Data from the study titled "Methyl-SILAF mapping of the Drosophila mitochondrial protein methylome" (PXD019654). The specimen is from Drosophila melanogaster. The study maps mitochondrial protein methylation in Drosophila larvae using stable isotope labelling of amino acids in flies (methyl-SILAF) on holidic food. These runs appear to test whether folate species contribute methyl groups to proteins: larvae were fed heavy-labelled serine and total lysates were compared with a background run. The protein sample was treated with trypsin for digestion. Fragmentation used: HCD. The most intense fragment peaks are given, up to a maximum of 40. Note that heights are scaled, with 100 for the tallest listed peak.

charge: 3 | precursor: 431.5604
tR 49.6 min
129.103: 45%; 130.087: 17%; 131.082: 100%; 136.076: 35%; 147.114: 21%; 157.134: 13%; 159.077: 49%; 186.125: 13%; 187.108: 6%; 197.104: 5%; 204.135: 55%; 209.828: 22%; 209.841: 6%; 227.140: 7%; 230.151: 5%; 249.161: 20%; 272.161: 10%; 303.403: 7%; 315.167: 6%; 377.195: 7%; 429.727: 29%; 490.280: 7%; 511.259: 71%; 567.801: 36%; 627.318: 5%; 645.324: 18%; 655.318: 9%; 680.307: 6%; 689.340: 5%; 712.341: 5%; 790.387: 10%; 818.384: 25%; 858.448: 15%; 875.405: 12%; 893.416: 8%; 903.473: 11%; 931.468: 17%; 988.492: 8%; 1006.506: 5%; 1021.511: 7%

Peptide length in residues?
Number of residues: 13.

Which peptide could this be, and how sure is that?
SALYGRPAGSEGK [0.99]

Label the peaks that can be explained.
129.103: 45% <y1-H2O>; 130.087: 17% <y1-NH3>; 131.082: 100% <a2>; 136.076: 35% <immonium Y>; 147.114: 21% <y1>; 157.134: 13% <unknown>; 159.077: 49% <b2>; 186.125: 13% <y2-H2O>; 187.108: 6% <y2-NH3>; 197.104: 5% <unknown>; 204.135: 55% <y2>; 209.828: 22% <unknown>; 209.841: 6% <unknown>; 227.140: 7% <unknown>; 230.151: 5% <unknown>; 249.161: 20% <unknown>; 272.161: 10% <b3>; 303.403: 7% <unknown>; 315.167: 6% <y3-H2O>; 377.195: 7% <internal YGR>; 429.727: 29% <y9 2+>; 490.280: 7% <internal LYGR>; 511.259: 71% <y10 2+>; 567.801: 36% <y11 2+>; 627.318: 5% <y7-H2O>; 645.324: 18% <y7>; 655.318: 9% <unknown>; 680.307: 6% <unknown>; 689.340: 5% <unknown>; 712.341: 5% <unknown>; 790.387: 10% <unknown>; 818.384: 25% <unknown>; 858.448: 15% <y9>; 875.405: 12% <unknown>; 893.416: 8% <unknown>; 903.473: 11% <unknown>; 931.468: 17% <unknown>; 988.492: 8% <unknown>; 1006.506: 5% <unknown>; 1021.511: 7% <y10>

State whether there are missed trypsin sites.
Zero.